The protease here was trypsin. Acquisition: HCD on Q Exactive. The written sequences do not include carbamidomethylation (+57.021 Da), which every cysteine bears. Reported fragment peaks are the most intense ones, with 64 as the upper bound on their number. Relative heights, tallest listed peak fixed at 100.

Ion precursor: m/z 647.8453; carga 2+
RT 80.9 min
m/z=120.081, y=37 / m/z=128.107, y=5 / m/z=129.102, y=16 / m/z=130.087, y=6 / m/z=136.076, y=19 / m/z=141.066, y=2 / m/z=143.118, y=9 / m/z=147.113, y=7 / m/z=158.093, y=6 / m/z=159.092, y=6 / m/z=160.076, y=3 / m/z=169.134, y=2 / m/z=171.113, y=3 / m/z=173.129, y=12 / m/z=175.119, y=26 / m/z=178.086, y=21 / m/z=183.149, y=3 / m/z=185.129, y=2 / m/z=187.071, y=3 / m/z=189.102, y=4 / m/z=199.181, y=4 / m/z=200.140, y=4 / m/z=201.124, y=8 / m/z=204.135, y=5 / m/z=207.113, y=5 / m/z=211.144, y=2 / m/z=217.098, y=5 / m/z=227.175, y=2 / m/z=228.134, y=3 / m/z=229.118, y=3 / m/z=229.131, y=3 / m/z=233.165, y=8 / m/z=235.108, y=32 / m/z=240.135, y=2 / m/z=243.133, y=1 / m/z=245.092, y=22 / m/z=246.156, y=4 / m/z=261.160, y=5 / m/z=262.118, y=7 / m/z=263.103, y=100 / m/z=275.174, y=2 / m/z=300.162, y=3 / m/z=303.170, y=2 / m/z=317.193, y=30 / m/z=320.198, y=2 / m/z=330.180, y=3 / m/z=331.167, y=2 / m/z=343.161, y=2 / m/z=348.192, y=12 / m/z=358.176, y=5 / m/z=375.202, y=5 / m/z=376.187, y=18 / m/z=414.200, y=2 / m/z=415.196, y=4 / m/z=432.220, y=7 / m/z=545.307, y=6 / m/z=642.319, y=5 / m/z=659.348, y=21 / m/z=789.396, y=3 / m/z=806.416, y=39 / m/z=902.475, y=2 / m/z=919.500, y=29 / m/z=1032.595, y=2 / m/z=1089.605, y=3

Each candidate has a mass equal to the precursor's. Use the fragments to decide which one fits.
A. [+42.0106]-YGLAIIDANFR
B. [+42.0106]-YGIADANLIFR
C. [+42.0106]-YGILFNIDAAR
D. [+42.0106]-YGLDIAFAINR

The answer is C. Matched fragment ions of the b and y series: 7 for A, 7 for B, 12 for C and 7 for D.

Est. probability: 0.85
Peak labels: y1 = 175.12, y2 = 246.16, y3 = 317.19, y4 = 432.22, y5 = 545.31, y6 = 659.35, y6 2+ = 330.18, y7 = 806.42, y8 = 919.50, y10 = 1089.61, b2 = 263.10, b3 = 376.19, y1-NH3 = 158.09, y2-NH3 = 229.13, y4-NH3 = 415.20, y6-NH3 = 642.32, y7-NH3 = 789.40, y8-NH3 = 902.48, b2-H2O = 245.09, b3-H2O = 358.18, a1 = 178.09, a2 = 235.11, a3 = 348.19, GI-CO internal = 143.12, GI internal = 171.11, DA internal = 187.07, IL-CO internal = 199.18, NI-CO internal = 200.14, ID-CO internal = 201.12, IL internal = 227.18, NI internal = 228.13, ID internal = 229.12, LF-CO internal = 233.17, LF internal = 261.16, FN internal = 262.12, NID internal = 343.16, LFN internal = 375.20, NIDA internal = 414.20, imm F = 120.08, imm Y = 136.08